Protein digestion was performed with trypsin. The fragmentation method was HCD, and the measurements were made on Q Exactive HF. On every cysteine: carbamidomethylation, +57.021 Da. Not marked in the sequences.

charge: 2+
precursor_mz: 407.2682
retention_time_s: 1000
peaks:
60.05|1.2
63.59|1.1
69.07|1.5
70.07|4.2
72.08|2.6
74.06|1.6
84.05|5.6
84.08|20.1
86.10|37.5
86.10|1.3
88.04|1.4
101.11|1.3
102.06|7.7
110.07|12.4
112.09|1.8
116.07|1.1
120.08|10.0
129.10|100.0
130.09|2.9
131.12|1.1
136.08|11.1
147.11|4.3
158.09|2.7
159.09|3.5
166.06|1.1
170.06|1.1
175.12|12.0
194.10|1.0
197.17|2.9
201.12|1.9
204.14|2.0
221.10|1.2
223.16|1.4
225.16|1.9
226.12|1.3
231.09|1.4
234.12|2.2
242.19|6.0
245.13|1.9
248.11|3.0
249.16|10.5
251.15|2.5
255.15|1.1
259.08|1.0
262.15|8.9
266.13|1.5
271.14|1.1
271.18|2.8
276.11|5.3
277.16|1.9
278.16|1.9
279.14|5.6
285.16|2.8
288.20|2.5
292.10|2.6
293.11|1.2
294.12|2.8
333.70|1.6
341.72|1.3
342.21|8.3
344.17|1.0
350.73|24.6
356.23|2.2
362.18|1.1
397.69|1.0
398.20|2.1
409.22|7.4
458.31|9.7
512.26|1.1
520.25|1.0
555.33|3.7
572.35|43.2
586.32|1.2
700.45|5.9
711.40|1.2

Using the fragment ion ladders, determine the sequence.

Precursor: m/z 407.2682; charge: 2+; neutral mass: 812.522 Da.

y ions read from the C-terminal end; the starting point is water plus a proton (19.018):
y1 175.12: +156.10 = R
y2 288.20: +113.08 = L/I
y4 458.31: +170.11 = a mass that would fit A + V, or G + L/I
y5 572.35: +114.04 = N
y6 700.45: +128.10 = K
From the final y ion to the whole peptide (MH+): 113.08 = L/I

The b-ion series, read from the N-terminus, with a start of 1.007 (one proton):
b2 242.19: +241.18 = a mass that would fit K + L/I
b3 356.23: +114.04 = N

So far the sequence reads LKN(170.11 Da)LR, with masses in place of the unread parts. L stands for leucine or isoleucine, which have the same mass.

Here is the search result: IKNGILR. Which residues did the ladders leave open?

GI weighs 170.106, for the gap of 170.11.
Peptide mass: 812.523 Da (calculated).

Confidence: 0.98
Fragment assignments: 175.12 y1; 288.20 y2; 458.31 y4; 572.35 y5; 700.45 y6; 350.73 y6++; 242.19 b2; 356.23 b3; 158.09 y1-NH3; 271.18 y2-NH3; 555.33 y5-NH3; 342.21 y6-NH3++; 225.16 b2-NH3; 285.16 internal NGI; 84.08 immonium K-NH3; 86.10 immonium L/I; 101.11 immonium K; 112.09 immonium R-NH3